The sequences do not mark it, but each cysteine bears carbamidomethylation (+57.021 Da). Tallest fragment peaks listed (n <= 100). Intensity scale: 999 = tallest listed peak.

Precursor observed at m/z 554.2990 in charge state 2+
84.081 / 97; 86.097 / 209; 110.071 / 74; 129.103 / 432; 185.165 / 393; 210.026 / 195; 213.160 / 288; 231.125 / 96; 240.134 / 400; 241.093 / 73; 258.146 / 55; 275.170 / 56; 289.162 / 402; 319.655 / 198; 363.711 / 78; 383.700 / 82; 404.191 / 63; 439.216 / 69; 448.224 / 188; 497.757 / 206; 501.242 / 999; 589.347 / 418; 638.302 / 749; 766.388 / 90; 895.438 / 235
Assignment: LVEKHPDGGR
ID confidence: 99%
Theoretical neutral mass: 1106.5833 Da; Matched intensity: 85%; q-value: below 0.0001; Measured neutral mass: 1106.583 Da; Residues whose order the peaks leave open: G8-R10
Fragment assignments: 501.242 y5; 638.302 y6; 589.347 b5-18; 289.162 y3; 240.134 int(EK-18); 185.165 a2; 213.160 b2; 895.438 y8; 86.097 imm L/I; 497.757 y9(2+); 319.655 y6(2+); 448.224 y8(2+); 84.081 imm K-17; 766.388 y7; 383.700 y7(2+); 110.071 imm H; 439.216 y8-18(2+); 404.191 y4; 258.146 int(EK)

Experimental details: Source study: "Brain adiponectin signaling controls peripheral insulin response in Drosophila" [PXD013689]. Sample source (organism): Drosophila melanogaster. Conditions of this sample: material: whole larvae lysate; extract: anti-Myc immunoprecipitation. Cleavage enzyme: trypsin. Instrument = Q Exactive.